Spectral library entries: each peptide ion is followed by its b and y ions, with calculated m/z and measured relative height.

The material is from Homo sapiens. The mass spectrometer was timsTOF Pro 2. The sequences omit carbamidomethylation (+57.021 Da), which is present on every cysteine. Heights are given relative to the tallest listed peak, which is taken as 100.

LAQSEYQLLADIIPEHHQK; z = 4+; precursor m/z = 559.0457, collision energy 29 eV
388.196	70	y6²⁺
412.230	57	y3
444.738	99	y7²⁺
529.262	72	b5
549.289	63	y4
692.325	45	b6
707.396	70	y12²⁺
775.385	36	y6
820.384	57	b7
888.469	100	y7
933.468	28	b8
1001.553	33	y8

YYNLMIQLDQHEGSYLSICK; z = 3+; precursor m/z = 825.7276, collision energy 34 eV
307.143	53	y2
327.134	86	b2
441.177	71	b3
507.260	59	y4
554.261	51	b4
597.285	41	y10²⁺
620.344	29	y5
661.314	42	y11²⁺
685.301	31	b5
718.827	78	y12²⁺
775.369	61	y13²⁺
783.407	16	y6
798.385	24	b6
839.399	20	y14²⁺
870.439	37	y7
895.941	100	y15²⁺
926.444	2	b7
927.460	23	y8
928.420	40	b15²⁺
961.461	78	y16²⁺
1018.003	37	y17²⁺
1028.478	31	b17²⁺
1039.528	31	b8
1056.503	15	y9
1075.024	70	y18²⁺
1154.555	25	b9
1156.556	29	y19²⁺

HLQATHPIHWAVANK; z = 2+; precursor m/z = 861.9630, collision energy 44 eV
251.150	100	b2
261.156	80	y2
332.193	87	y3
688.353	64	b6
1035.548	83	b9
1035.573	65	y9

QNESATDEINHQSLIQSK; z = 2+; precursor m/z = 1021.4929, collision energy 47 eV
362.203	91	y3
372.151	53	b3
675.404	42	y6
746.295	59	b7
803.462	82	y7
875.338	65	b8
940.521	100	y8
1054.564	47	y9
1296.691	68	y11

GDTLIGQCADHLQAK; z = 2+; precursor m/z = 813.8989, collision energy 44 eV
274.103	49	b3
387.187	52	b4
459.293	66	y4
500.271	100	b5
596.352	25	y5
711.378	81	y6
942.446	73	y8
1127.526	43	y10

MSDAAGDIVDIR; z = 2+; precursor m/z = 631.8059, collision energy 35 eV
219.080	59	b2
288.203	89	y2
334.107	100	b3
403.230	52	y3
405.144	66	b4
476.181	48	b5
502.298	46	y4
615.382	73	y5
648.229	23	b7
730.409	29	y6
787.431	74	y7
858.468	48	y8
929.505	67	y9
1044.532	42	y10
1131.564	50	y11

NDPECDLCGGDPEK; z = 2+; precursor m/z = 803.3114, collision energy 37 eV
327.130	40	b3
373.208	47	y3
456.173	31	b4
488.235	32	y4
545.257	42	y5
602.278	100	y6
616.203	57	b5
731.230	18	b6
762.309	55	y7
844.314	29	b7
875.393	61	y8
990.420	68	y9
1004.345	54	b8
1118.388	70	b10
1150.450	47	y10
1233.415	83	b11
1279.493	20	y11
1376.546	14	y12

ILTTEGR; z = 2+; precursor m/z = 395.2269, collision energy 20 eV
227.175	9	b2
328.223	9	b3
361.183	16	y3
462.231	8	y4
563.278	100	y5
615.335	9	b6
676.362	49	y6

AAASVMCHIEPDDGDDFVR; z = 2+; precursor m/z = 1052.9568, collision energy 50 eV
301.151	84	b4
691.290	51	b7
708.331	57	y6
828.349	87	b8
938.385	32	y8
941.433	30	b9
1035.438	100	y9
1070.476	54	b10

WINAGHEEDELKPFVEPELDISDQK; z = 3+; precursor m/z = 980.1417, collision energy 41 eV
477.230	75	y4
679.331	27	b6
758.880	40	y13²⁺
808.374	56	b7
818.425	27	y7
822.928	91	y14²⁺
833.897	60	b14²⁺
879.470	82	y15²⁺
883.431	88	b15²⁺
937.416	66	b8
943.991	74	y16²⁺
947.468	25	y8
947.952	88	b16²⁺
1044.521	100	y9
1175.055	79	b20²⁺
1263.106	17	y22²⁺
1275.113	65	b22²⁺
1294.570	66	b11
1419.700	63	y12
1422.665	19	b12
1516.753	26	y13

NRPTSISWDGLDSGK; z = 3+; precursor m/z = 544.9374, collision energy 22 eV
271.151	42	b2
278.646	70	b5²⁺
335.188	72	b6²⁺
378.704	54	b7²⁺
406.193	39	y4
439.206	67	y8²⁺
469.252	47	b4
471.743	42	b8²⁺
482.722	100	y9²⁺
519.277	27	y5
529.257	40	b9²⁺
539.264	37	y10²⁺
556.284	95	b5
557.767	23	b10²⁺
576.299	62	y6
633.304	43	y12²⁺
669.368	67	b6
671.823	16	b12²⁺
691.326	98	y7
756.400	66	b7
877.405	67	y8
942.479	37	b8
964.437	76	y9
1114.528	36	b10